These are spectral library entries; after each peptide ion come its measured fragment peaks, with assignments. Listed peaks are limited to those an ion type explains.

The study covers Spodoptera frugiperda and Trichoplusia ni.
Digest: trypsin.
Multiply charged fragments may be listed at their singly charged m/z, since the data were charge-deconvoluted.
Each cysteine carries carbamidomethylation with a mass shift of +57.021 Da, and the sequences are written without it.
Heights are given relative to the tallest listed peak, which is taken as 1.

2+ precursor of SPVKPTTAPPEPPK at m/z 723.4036
129.103 (0.094) (y1-H2O)
147.113 (0.012) (y1)
157.098 (0.043) (a2)
185.092 (0.073) (b2)
228.170 (0.022) (int. VK)
244.165 (0.064) (y2)
284.161 (0.085) (b3)
306.145 (0.020) (int. PPE-H2O)
324.153 (0.024) (int. PPE)
325.223 (0.019) (int. PVK)
341.218 (0.228) (y3)
412.256 (0.019) (b4)
581.828 (0.021) (y11 2+)
664.366 (0.128) (y6)
782.439 (0.047) (b8)
836.448 (0.014) (y8)
937.502 (0.017) (y9)
1034.550 (0.450) (y10)
1105.593 (0.074) (b11)
1445.805 (1.000) (prec)
Posterior probability: 0.99